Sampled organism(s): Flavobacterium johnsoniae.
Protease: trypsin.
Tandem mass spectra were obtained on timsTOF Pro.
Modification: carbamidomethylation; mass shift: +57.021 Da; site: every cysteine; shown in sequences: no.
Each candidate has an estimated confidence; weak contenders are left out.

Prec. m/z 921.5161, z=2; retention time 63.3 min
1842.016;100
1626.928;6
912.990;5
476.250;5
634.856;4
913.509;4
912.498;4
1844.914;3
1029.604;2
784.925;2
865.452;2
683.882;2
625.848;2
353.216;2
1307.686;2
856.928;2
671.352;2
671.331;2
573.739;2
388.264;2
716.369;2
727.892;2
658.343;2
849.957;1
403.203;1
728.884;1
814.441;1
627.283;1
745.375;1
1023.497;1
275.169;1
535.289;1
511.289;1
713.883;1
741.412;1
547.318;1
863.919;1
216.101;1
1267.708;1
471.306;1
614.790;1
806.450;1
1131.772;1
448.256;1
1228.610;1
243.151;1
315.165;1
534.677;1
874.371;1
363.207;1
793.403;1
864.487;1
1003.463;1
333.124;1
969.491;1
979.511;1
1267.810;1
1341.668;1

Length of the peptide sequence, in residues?
A total of 16 residues.

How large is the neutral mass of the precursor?
Neutral mass: 1841.018 Da; formula: (m/z − 1.00728) × 2.

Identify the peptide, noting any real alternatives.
{"NTIFVHTETANLILQK": 0.99}

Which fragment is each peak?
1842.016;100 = prec
1626.928;6 = y14
912.990;5 = prec-NH3²⁺
476.250;5 = b4
634.856;4 = unassigned
913.509;4 = unassigned
912.498;4 = prec-H2O²⁺
1844.914;3 = unassigned
1029.604;2 = y9
784.925;2 = unassigned
865.452;2 = unassigned
683.882;2 = y12²⁺
625.848;2 = y11-NH3²⁺
353.216;2 = unassigned
1307.686;2 = unassigned
856.928;2 = unassigned
671.352;2 = b12²⁺
671.331;2 = unassigned
573.739;2 = unassigned
388.264;2 = unassigned
716.369;2 = unassigned
727.892;2 = b13²⁺
658.343;2 = unassigned
849.957;1 = unassigned
403.203;1 = unassigned
728.884;1 = unassigned
814.441;1 = unassigned
627.283;1 = unassigned
745.375;1 = unassigned
1023.497;1 = unassigned
275.169;1 = y2
535.289;1 = unassigned
511.289;1 = unassigned
713.883;1 = unassigned
741.412;1 = unassigned
547.318;1 = unassigned
863.919;1 = unassigned
216.101;1 = b2
1267.708;1 = y11
471.306;1 = unassigned
614.790;1 = b11²⁺
806.450;1 = unassigned
1131.772;1 = unassigned
448.256;1 = a4
1228.610;1 = b11
243.151;1 = unassigned
315.165;1 = unassigned
534.677;1 = unassigned
874.371;1 = unassigned
363.207;1 = unassigned
793.403;1 = unassigned
864.487;1 = y15²⁺
1003.463;1 = unassigned
333.124;1 = unassigned
969.491;1 = unassigned
979.511;1 = unassigned
1267.810;1 = unassigned
1341.668;1 = b12

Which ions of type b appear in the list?
b2, b4, b11, b12 and b13.

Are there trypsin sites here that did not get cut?
Zero.

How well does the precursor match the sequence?
Calculation gives m/z 921.5096, hence an error of +7.0 ppm.